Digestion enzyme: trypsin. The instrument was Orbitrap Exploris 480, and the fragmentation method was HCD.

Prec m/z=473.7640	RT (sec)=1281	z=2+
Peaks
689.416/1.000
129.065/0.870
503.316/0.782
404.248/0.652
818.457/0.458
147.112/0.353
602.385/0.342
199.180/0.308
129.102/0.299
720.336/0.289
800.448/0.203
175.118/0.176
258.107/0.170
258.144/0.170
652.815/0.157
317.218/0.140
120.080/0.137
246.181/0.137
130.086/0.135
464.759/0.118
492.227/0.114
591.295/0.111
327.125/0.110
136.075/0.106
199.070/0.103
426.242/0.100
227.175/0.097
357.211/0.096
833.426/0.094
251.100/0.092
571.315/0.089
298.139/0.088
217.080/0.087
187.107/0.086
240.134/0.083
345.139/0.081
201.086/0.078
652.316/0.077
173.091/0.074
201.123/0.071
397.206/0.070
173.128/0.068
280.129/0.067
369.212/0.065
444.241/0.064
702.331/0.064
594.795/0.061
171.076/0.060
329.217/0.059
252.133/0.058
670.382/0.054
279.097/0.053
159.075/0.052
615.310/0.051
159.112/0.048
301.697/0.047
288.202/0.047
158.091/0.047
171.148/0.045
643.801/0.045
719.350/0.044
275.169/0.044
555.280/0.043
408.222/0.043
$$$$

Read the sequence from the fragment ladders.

The precursor has m/z 473.7640 and charge 2+, which gives a neutral mass of 945.513 Da.

Start at 19.018 (water plus a proton) and follow the y series from the C-terminus:
y1 147.112: +128.094 = K
y2 246.181: +99.069 = V
y3 317.218: +71.037 = A
y4 404.248: +87.030 = S
y5 503.316: +99.068 = V
y6 602.385: +99.069 = V
y7 689.416: +87.031 = S
y8 818.457: +129.041 = E
What is left from the last y ion to MH+: 128.06 = maybe Q, or A + G; order not shown

Start at 1.007 (a proton) and follow the b series from the N-terminus:
b(n) 129.065: +128.058 = maybe Q, or A + G; order not shown
b(n) 258.107: +129.042 = E
b(n) 345.139: +87.032 = S

Reading, N- to C-terminus: <gap 128.058>ESVVSAVK (unresolved stretches are given as masses).

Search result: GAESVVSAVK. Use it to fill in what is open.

GA weighs 128.059, for the gap of 128.058.
The whole peptide comes to 945.513 Da, against 945.513 measured.

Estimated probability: 99%
Ions assigned: b2 at 129.065; y1-H2O at 129.102; y1-NH3 at 130.086; y1 at 147.112; internal SA at 159.075; internal SV-CO at 159.112; internal AE-CO at 173.091; internal SV at 187.107; internal ES-H2O at 199.070; internal AE at 201.086; internal ES at 217.080; internal VSA-H2O at 240.134; y2 at 246.181; b3 at 258.107; internal VSA at 258.144; y6²⁺ at 301.697; y3 at 317.218; b4-H2O at 327.125; b4 at 345.139; internal VVSA at 357.211; y4 at 404.248; precursor-H2O²⁺ at 464.759; y5 at 503.316; y6 at 602.385; y7 at 689.416; y8-H2O at 800.448; y8 at 818.457